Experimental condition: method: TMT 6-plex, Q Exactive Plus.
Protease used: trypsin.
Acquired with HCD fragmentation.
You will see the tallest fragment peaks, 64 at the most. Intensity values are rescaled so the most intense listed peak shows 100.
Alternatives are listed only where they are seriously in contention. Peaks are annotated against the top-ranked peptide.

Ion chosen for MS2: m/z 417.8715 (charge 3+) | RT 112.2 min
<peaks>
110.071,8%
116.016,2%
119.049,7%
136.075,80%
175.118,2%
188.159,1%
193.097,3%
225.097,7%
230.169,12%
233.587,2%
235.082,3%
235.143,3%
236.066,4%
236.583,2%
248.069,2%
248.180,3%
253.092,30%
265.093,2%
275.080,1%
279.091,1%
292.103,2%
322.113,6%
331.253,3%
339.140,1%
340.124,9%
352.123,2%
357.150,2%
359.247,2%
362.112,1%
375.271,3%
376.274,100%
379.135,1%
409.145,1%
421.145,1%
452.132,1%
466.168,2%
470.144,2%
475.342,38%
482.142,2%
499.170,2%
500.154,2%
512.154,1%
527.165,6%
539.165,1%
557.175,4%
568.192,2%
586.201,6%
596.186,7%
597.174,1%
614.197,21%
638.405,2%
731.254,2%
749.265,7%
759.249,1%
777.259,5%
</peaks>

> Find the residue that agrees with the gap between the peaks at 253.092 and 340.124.
The two peaks differ by 87.032; this matches serine (S), residue mass 87.032.

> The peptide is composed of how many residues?
9 residues in total.

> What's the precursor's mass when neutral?
1250.593 Da, obtained as 3 × (m/z − 1.00728).

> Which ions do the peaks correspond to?
376.274 y1; 475.342 y2; 638.405 y3; 253.092 b2; 340.124 b3; 500.154 b4; 557.175 b5; 279.091 b5^2; 614.197 b6; 777.259 b7; 359.247 y1-NH3; 235.082 b2-H2O; 322.113 b3-H2O; 482.142 b4-H2O; 539.165 b5-H2O; 596.186 b6-H2O; 759.249 b7-H2O; 225.097 a2; 586.201 a6; 749.265 a7; 248.069 int(SC(cam)); 275.080 int(C(cam)GG); 362.112 int(SC(cam)GG); 110.071 immonium H; 136.075 immonium Y; 230.169 whole tag

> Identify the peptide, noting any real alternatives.
  DHSC(cam)GGYVK(tmt) [0.99]

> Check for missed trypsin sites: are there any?
Zero.

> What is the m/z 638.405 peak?
You are looking at y3 at m/z 638.405, which corresponds to the last 3 residues (YVK), charge 1+.

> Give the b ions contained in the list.
b2, b3, b4, b5, b6 and b7.